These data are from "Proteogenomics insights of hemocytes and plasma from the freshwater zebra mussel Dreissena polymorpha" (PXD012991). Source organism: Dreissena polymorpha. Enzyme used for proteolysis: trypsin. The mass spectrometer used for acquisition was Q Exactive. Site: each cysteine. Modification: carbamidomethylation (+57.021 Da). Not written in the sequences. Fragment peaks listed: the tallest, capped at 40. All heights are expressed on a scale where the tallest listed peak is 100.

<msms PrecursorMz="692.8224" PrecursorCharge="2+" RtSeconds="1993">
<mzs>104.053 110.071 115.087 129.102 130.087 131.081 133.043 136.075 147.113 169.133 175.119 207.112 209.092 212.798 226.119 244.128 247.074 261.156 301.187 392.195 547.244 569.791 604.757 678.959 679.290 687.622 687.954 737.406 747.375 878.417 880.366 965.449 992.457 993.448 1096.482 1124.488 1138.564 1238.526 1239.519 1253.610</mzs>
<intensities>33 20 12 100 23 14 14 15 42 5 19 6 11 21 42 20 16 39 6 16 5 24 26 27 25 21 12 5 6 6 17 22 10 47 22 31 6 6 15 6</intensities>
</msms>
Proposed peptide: MDAGERGYLMNK (0.99)
Modified residues: none
Molecular formula: C57H93N17O19S2
Theoretical neutral mass: 1383.6275 Da
Precursor error: +2.0 ppm
Intensity explained: 57%
Backbone bonds with an ion: 6 of 11
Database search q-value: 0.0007
Source protein: aldehyde dehydrogenase (NAD(+)) (DPMN_103504, A0A9D4HA63)
Protein positions: 99-110
Species: Dreissena polymorpha
Stretches of unproven order: A3-Y8
Peak annotations: immonium M (104.053), y1-H2O (129.102), y1-NH3 (130.087), immonium Y (136.075), y1 (147.113), y2-NH3 (244.128), b2 (247.074), y2 (261.156), y3 (392.195), y10++ (569.791), b8 (880.366), a9 (965.449), b9 (993.448), b10 (1124.488), y10 (1138.564), b11 (1238.526), y11 (1253.610)